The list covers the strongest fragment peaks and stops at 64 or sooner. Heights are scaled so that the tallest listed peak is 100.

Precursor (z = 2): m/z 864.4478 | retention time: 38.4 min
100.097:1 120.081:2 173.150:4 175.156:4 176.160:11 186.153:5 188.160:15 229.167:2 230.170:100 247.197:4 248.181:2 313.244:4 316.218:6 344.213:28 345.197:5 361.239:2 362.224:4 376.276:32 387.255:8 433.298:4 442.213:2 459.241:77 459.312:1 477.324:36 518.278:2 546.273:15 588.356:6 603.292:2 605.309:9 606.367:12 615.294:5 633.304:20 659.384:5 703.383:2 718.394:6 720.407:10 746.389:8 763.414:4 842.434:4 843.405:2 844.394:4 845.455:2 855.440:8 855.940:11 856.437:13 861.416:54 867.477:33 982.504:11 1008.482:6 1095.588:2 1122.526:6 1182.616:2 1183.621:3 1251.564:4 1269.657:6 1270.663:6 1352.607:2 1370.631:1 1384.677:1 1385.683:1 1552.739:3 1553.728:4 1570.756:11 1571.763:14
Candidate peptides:
1) (tmt)-NDSSLDFNETK(tmt) (99%)
Chemical formula: C68[13C]8H120N16[15N]2O27; Theoretical neutral mass: 1726.8779 Da; Precursor error: +1.8 ppm; Bond coverage: 10 of 10; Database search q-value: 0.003; Protein: Sarcoplasmic/endoplasmic reticulum calcium ATPase 1 (Atp2a1, Q8R429); Protein's organism: Mus musculus; Order not fixed by the main ion series: none
Marked peaks:
120.081 imm F
230.170 tag ion
316.218 a1
344.213 b1
376.276 y1
442.213 b2-NH3
459.241 b2
459.312 y2-H2O
477.324 y2
518.278 a3
546.273 b3
588.356 y3-H2O
605.309 a4
606.367 y3
615.294 b4-H2O
633.304 b4
703.383 y4-NH3
718.394 a5
720.407 y4
746.389 b5
843.405 b6-H2O
844.394 b6-NH3
855.440 prec-H2O^2+
855.940 prec-NH3^2+
856.437 prec-NH3^2+ isotope
861.416 b6
867.477 y5
982.504 y6
1008.482 b7
1095.588 y7
1122.526 b8
1182.616 y8
1251.564 b9
1269.657 y9
1270.663 y9 isotope
1352.607 b10
1384.677 y10
1385.683 y10 isotope

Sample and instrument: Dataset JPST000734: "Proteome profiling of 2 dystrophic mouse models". Organism: Mus musculus. The sample: strain: C57BL/6 background; material: tibialis anterior muscle; health: mixed: healthy and Duchenne muscular dystrophy models; multiplexed genotypes: wild type, mdx, mdx52 (3 mice each); fraction: IEF fraction 14. Protease for the digest: trypsin. The fragmentation method was HCD, and the measurements were made on Q Exactive.